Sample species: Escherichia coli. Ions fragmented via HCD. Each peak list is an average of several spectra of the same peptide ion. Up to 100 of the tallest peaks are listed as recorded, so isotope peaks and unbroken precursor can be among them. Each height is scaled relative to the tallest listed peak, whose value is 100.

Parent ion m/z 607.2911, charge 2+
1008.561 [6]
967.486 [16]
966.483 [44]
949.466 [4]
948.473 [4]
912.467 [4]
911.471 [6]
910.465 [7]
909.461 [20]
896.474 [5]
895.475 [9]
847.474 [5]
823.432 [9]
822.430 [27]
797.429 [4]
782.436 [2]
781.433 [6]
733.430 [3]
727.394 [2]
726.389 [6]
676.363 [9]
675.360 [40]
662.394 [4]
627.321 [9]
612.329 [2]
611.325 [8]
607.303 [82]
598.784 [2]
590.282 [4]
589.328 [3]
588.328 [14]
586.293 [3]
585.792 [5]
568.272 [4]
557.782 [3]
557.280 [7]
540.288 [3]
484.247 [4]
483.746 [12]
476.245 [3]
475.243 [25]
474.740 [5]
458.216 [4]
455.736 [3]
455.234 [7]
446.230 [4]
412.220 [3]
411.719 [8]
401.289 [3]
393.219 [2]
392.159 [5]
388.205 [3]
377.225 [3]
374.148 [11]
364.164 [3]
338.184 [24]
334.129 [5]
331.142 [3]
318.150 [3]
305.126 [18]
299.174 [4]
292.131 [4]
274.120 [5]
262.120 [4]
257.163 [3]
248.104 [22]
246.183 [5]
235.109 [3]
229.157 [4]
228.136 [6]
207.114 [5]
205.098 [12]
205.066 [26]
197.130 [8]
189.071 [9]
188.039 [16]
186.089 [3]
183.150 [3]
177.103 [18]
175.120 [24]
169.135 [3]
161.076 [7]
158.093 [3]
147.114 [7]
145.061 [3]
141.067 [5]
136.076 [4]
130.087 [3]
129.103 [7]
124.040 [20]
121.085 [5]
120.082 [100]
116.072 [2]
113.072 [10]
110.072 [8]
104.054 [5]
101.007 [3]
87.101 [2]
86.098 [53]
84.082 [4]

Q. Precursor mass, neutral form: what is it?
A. 1212.568 Da, calculated as (m/z − 1.00728) × 2.

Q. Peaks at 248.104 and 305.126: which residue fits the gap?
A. The peaks are 57.022 apart, matching glycine (G) with residue mass 57.021.

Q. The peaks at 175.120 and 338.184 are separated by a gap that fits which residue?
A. The two peaks differ by 163.064; this matches tyrosine (Y), residue mass 163.063.

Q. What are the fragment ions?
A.
120.082 → immonium F
607.303 → precursor(2+)
86.098 → immonium L/I
966.483 → y8
675.360 → y5
822.430 → y6
475.243 → y3
175.120 → y1
338.184 → y2
248.104 → b2
909.461 → y7
177.103 → int FG-28
305.126 → b3
967.486 → y8+i
588.328 → y4
205.098 → int FG
483.746 → y8(2+)
374.148 → b4-18
676.363 → y5+i
823.432 → y6+i
411.719 → y6(2+)
110.072 → immonium H
557.280 → y9(2+)
455.234 → y7(2+)
910.465 → y7+i
911.471 → y7+2i
392.159 → b4
207.114 → int SF-28
274.120 → int FGS-18
121.085 → immonium F+i
474.740 → y8-18(2+)
948.473 → y8-18
484.247 → y8(2+)+i
292.131 → int FGS
912.467 → y7+3i
949.466 → y8-18+i
136.076 → immonium Y
458.216 → y3-17
446.230 → y7-18(2+)
235.109 → int SF
557.782 → y9(2+)+i
476.245 → y3+i
364.164 → a4
589.328 → y4+i
158.093 → y1-17
145.061 → int GS
412.220 → y6(2+)+i
455.736 → y7(2+)+i
598.784 → precursor-17(2+)
87.101 → immonium L/I+i

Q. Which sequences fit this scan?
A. [Carbamyl]-GFGSFSLHYR
Match probability: 99%
Lower-ranked matches: n/a

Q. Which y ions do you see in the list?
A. y1, y2, y3, y4, y5, y6, y7, y8 and y9.

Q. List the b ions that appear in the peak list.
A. b2, b3 and b4.

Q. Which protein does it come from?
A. Integration host factor subunit beta (ihfB, P0A6Y1), residues 47 to 56.

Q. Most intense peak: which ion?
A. m/z: 120.082 | Ion: immonium F | Description: the immonium ion of phenylalanine